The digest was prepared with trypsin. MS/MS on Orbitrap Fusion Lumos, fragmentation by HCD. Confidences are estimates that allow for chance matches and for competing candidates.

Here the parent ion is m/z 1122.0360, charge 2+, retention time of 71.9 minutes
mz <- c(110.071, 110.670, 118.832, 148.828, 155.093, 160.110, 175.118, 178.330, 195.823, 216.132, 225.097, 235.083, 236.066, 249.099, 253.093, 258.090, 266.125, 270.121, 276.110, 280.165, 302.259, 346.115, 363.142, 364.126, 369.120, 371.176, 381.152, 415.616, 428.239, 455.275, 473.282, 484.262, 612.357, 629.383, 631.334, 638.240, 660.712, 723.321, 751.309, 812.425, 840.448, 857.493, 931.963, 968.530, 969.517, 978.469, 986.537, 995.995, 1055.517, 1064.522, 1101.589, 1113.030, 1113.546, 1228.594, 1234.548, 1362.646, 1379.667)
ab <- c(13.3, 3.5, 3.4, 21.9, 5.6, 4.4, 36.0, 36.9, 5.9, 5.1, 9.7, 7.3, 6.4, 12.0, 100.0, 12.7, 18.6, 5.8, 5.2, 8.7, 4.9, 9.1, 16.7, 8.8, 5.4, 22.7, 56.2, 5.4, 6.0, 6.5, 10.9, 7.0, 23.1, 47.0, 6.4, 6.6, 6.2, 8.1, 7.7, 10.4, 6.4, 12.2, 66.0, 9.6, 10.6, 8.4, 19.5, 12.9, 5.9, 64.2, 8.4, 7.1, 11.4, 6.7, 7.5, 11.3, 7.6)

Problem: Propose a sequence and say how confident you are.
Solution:
* DHQPC(+57.02)IIFMDEIDAIGGRR, probability 0.99

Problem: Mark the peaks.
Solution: 175.12 -> y1, 629.38 -> y6, 857.49 -> y8, 986.54 -> y9, 1379.67 -> y12, 931.96 -> y16^2, 996.00 -> y17^2, 1064.52 -> y18^2, 253.09 -> b2, 381.15 -> b3, 638.24 -> b5, 428.24 -> y4-17, 612.36 -> y6-17, 968.53 -> y9-18, 969.52 -> y9-17, 1362.65 -> y12-17, 1055.52 -> y18-18^2, 235.08 -> b2-18, 363.14 -> b3-18, 364.13 -> b3-17, 225.10 -> a2, 1113.03 -> p-18^2, 258.09 -> internal PC(+57.02), 266.13 -> internal HQ, 371.18 -> internal PC(+57.02)I, 110.07 -> imm. H